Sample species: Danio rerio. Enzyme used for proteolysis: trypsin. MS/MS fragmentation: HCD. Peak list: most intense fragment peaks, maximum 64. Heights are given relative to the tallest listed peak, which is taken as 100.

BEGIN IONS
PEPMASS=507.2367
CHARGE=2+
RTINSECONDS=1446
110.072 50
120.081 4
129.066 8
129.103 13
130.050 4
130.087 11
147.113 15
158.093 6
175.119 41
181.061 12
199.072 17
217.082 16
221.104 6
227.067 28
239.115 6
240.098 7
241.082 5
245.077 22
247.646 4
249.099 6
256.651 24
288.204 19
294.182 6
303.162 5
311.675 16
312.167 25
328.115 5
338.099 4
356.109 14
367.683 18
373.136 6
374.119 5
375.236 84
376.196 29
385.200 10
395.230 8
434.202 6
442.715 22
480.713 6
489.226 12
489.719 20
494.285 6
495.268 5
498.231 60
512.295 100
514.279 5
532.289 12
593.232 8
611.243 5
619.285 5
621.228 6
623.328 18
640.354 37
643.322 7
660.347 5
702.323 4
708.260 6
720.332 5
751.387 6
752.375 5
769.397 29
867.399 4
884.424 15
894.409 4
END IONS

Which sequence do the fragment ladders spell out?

With m/z 507.2367 and charge 2+, the precursor has a neutral mass of 1012.459 Da.

From a start of water plus a proton (19.018), the y ions read from the C-terminal end:
y1 175.119: +156.101 = R
y2 288.204: +113.085 = L/I
y3 375.236: +87.032 = S
y4 512.295: +137.059 = H
y5 640.354: +128.059 = Q
y6 769.397: +129.043 = E
y7 884.424: +115.027 = D
Gap from the last y ion to MH+: 129.04 = E

The b series is read from the N-terminus and starts from a proton (1.007):
b2 245.077: +244.070 = maybe D + E, or M(+15.99) + P; order not shown
b3 374.119: +129.042 = E

Peptide match EDEQHSLR; calc. mass 1012.457 Da. The ladders do not distinguish L from I.

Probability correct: 99%
Peak assignments: 110.072 imm H | 158.093 y1-NH3 | 175.119 y1 | 217.082 a2 | 227.067 b2-H2O | 245.077 b2 | 247.646 y4-H2O++ | 256.651 y4++ | 288.204 y2 | 311.675 y5-H2O++ | 312.167 y5-NH3++ | 356.109 b3-H2O | 373.136 int DEQ | 374.119 b3 | 375.236 y3 | 376.196 y6-H2O++ | 385.200 y6++ | 434.202 y7-NH3++ | 442.715 y7++ | 494.285 y4-H2O | 495.268 y4-NH3 | 498.231 parent-H2O++ | 512.295 y4 | 621.228 b5-H2O | 623.328 y5-NH3 | 640.354 y5 | 708.260 b6-H2O | 751.387 y6-H2O | 752.375 y6-NH3 | 769.397 y6 | 867.399 y7-NH3 | 884.424 y7